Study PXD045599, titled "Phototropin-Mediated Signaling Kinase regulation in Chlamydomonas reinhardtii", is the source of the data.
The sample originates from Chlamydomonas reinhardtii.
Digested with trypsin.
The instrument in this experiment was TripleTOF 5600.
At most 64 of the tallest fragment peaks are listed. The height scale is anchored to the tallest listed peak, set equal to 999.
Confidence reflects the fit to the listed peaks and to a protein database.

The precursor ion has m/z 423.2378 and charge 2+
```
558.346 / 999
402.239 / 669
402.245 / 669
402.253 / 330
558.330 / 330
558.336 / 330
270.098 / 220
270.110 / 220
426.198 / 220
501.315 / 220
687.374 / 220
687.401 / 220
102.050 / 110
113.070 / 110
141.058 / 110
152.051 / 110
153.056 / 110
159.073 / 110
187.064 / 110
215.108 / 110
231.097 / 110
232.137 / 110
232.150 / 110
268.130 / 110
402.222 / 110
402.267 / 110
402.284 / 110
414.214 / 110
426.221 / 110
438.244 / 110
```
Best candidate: GTEGVGLGR
Probability: 0.90
Not ruled out: n/a
Mods: none | Elemental formula: C34H60N12O13 | Precursor error: +24.5 ppm | Matched intensity: 30% | Cleavages seen: 5 of 8 | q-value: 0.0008 | Organism: Chlamydomonas reinhardtii
Peak assignments: y2 at 232.137 | b3-18 at 270.110 | y4 at 402.245 | b5-18 at 426.198 | y5 at 501.315 | y6 at 558.336 | y7 at 687.374